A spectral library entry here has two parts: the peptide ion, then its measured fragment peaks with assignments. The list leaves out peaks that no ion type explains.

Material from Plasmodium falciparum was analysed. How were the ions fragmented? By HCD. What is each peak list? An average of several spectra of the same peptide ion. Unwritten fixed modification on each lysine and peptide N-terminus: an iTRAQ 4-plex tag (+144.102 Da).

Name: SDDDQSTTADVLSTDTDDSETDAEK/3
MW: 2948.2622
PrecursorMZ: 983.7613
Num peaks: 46
145.096 8 internal-TA-CO
145.108 19 tag ion
171.075 13 internal-ST-H2O
173.091 10 internal-TA
185.091 9 internal-TT-H2O
187.107 8 internal-DV-CO
189.086 9 internal-ST
199.070 9 internal-TD-H2O
203.100 4 internal-TT
215.101 6 internal-DV
217.081 21 internal-TD
288.117 23 internal-TAD
291.213 100 y1
314.097 8 internal-DTD-H2O
332.105 7 internal-DTD
347.167 10 b2
402.245 20 y2-H2O
420.255 36 y2
462.194 38 b3
491.293 93 y3
559.205 5 b4-H2O
577.220 83 b4
606.320 35 y4
677.282 8 a5
689.351 6 y5-H2O
705.279 69 b5
707.367 46 y5
764.314 4 a6
774.300 22 b6-H2O
792.311 35 b6
836.411 16 y6
875.347 24 b7-H2O
893.357 16 b7
905.429 6 y7-H2O
923.442 30 y7
976.397 15 b8-H2O
994.407 7 b8
1038.468 17 y8
1047.434 8 b9-H2O
1065.445 6 b9
1153.496 11 y9
1180.471 51 b10
1254.543 12 y10
1279.542 9 b11
1369.570 7 y11
1557.647 5 y13
Probability: 99%

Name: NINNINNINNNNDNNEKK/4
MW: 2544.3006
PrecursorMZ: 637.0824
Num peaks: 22
145.108 55 tag ion
259.153 30 b1
291.216 100 y1
342.176 17 internal-INN
343.135 16 internal-NNN
344.118 13 internal-NND
372.238 24 b2
460.776 34 y5^2+
563.409 15 y2
575.303 10 y7^2+
583.291 11 b4-NH3
623.818 11 y8-NH3^2+
632.334 24 y8^2+
632.826 12 precursor-NH3^4+
680.834 10 y9-NH3^2+
689.349 15 y9^2+
713.408 36 b5
737.364 9 y10-H2O^2+
737.863 30 y10-NH3^2+
746.376 49 y10^2+
920.530 10 y5
924.464 12 b7-NH3
Probability: 99%